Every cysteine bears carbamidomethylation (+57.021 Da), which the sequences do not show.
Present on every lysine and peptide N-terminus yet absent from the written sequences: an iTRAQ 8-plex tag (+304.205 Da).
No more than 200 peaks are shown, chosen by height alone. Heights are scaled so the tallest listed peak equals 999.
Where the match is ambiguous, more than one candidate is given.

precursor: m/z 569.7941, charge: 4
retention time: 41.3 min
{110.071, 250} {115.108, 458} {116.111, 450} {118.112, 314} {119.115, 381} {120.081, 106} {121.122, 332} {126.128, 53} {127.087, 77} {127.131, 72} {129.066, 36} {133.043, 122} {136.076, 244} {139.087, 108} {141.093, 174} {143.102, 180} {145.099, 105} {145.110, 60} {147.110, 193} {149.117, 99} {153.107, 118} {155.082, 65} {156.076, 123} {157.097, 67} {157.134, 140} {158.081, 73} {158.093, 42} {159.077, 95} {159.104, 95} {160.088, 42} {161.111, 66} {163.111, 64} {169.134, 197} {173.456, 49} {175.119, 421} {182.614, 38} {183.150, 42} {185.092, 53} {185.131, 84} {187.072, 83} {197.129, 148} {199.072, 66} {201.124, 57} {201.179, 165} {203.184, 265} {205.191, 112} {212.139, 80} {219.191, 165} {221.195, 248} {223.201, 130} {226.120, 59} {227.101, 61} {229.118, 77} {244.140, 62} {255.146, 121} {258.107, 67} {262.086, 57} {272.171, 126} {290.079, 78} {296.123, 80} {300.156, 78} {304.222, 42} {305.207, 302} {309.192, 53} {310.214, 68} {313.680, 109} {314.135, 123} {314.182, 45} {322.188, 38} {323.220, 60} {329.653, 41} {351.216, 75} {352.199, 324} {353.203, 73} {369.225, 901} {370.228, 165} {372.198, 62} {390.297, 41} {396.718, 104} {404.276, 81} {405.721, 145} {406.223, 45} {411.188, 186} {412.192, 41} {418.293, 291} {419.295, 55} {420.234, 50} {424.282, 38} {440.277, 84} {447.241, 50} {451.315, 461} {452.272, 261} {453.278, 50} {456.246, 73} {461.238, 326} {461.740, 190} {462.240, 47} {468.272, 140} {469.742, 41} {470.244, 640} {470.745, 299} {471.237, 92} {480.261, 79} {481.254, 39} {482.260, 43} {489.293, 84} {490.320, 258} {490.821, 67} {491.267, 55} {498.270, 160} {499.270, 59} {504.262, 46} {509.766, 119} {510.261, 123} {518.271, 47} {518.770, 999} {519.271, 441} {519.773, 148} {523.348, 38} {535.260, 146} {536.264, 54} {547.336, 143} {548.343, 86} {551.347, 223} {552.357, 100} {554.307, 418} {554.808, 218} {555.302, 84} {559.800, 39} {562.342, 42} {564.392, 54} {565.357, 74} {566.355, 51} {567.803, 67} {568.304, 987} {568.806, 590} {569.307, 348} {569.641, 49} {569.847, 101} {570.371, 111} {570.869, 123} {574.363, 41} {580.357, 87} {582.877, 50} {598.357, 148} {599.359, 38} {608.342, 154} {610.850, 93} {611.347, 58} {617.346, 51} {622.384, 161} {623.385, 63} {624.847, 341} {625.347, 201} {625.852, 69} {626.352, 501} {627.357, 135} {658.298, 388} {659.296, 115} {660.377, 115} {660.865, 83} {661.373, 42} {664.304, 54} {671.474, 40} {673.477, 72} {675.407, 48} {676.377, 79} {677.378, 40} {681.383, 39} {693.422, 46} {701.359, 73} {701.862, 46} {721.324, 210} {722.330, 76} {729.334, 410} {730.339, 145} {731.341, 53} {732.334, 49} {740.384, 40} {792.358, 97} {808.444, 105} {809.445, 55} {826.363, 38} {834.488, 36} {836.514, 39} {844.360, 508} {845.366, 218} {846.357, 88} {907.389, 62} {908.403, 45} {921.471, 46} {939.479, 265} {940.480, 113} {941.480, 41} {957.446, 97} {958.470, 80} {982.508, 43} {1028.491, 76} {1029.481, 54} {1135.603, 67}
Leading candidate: PSHPSEPVLAIDACEPPR
Confidence in the match: 99%
Modifications: only the fixed ones; Calculated mass: 2275.1574 Da; Bond coverage: 15 of 17; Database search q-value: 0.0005; Measured neutral mass: 2275.147 Da; Order taken from the database: P1-S2, P4-S5
Labelled peaks: 110.071 [imm. H] | 115.108 [tag reporter] | 116.111 [tag reporter] | 118.112 [tag reporter] | 119.115 [tag reporter] | 121.122 [tag reporter] | 133.043 [imm. C(cam)] | 157.097 [int. PS-CO] | 158.093 [y1-NH3] | 159.077 [int. DA-CO] | 169.134 [int. PV-CO] | 175.119 [y1] | 185.092 [int. PS] | 187.072 [int. DA] | 197.129 [int. PV] | 201.124 [int. ID-CO] | 227.101 [int. EP] | 229.118 [int. ID] | 255.146 [y2-NH3] | 262.086 [int. CE-CO] | 272.171 [y2] | 290.079 [int. CE] | 296.123 [int. PSE-H2O] | 300.156 [int. AID] | 310.214 [int. PVL] | 313.680 [b3++] | 314.135 [int. PSE] | 314.182 [b3++ M+1] | 329.653 [y5++] | 351.216 [y3-H2O] | 352.199 [y3-NH3] | 353.203 [y3-NH3 M+1] | 369.225 [y3] | 370.228 [y3 M+1] | 396.718 [b5-H2O++] | 405.721 [b5++] | 406.223 [b5++ M+1] | 411.188 [int. PSEP] | 412.192 [int. PSEP M+1] | 461.238 [b6-H2O++] | 461.740 [b6-H2O++ M+1] | 462.240 [b6-H2O++ M+2] | 470.244 [b6++] | 470.745 [b6++ M+1] | 480.261 [y4-H2O] | 489.293 [b2] | 498.270 [y4] | 499.270 [y4 M+1] | 509.766 [b7-H2O++] | 518.770 [b7++] | 519.271 [b7++ M+1] | 519.773 [b7++ M+2] | 598.357 [a3] | 599.359 [a3 M+1] | 608.342 [b3-H2O] | 624.847 [b9++] | 625.347 [b9++ M+1] | 625.852 [b9++ M+2] | 626.352 [b3] | 627.357 [b3 M+1] | 658.298 [y5] | 659.296 [y5 M+1] | 660.377 [b10++] | 729.334 [y6] | 730.339 [y6 M+1] | 731.341 [y6 M+2] | 826.363 [y7-H2O] | 844.360 [y7] | 845.366 [y7 M+1] | 921.471 [b6-H2O] | 939.479 [b6] | 940.480 [b6 M+1] | 941.480 [b6 M+2] | 957.446 [y8] | 1028.491 [y9] | 1135.603 [b8]

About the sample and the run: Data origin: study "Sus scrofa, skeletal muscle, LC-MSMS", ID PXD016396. This one is from Sus scrofa domesticus. The peptides result from digestion with trypsin. The instrument was Orbitrap Fusion, and the fragmentation method was HCD.